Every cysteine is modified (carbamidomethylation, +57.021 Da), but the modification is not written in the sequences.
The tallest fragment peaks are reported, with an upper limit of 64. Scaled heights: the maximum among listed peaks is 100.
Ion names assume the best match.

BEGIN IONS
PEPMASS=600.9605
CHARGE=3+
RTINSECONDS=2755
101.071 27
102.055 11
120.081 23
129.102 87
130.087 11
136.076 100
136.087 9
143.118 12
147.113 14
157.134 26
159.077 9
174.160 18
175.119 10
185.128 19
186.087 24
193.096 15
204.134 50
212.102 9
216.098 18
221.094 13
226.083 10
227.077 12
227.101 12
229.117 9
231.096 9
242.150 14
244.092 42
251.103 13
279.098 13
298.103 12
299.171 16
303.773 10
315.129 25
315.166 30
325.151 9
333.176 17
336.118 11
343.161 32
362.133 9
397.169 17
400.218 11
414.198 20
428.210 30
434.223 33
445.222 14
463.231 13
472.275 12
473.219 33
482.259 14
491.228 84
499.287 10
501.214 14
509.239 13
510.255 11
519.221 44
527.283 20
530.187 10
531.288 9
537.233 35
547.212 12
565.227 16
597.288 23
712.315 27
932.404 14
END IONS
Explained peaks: 147.113 (y(1) +K), 204.134 (y(2) +G), 333.176 (y(3) +E), 434.223 (y(4) +T), 597.288 (y(5) +Y), 712.315 (y(6) +D), 932.404 (y(8) +GY), 185.128 (b(2) +IA), 299.171 (b(3) +N), 428.210 (b(4) +E), 527.283 (b(5) +V), 129.102 (y(1)-H2O), 130.087 (y(1)-NH3), 315.166 (y(3)-H2O), 510.255 (b(5)-NH3), 157.134 (a(2)), 400.218 (a(4)), 499.287 (a(5)), 315.129 (int. ANE), 325.151 (int. NEV-H2O), 336.118 (int. GYD), 343.161 (int. NEV), 414.198 (int. ANEV), 101.071 (imm Q), 102.055 (imm E), 136.076 (imm Y)
Assignment: IANEVLQTGYDYTEGK
Assignment confidence: 99%
Chemical formula: C79H121N19O29
Matched intensity: 51%
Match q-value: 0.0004
From protein: ATP synthase subunit gamma, mitochondrial (ATPsyngamma, O01666)
Location: 168-183
Species: Drosophila melanogaster

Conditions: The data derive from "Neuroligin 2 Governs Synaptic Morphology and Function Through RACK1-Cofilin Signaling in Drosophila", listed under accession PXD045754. The sample was sourced from Drosophila melanogaster. Conditions of this sample: extract: affinity pull-down. The digesting enzyme was trypsin. Spectra from Q Exactive, fragmentation method HCD.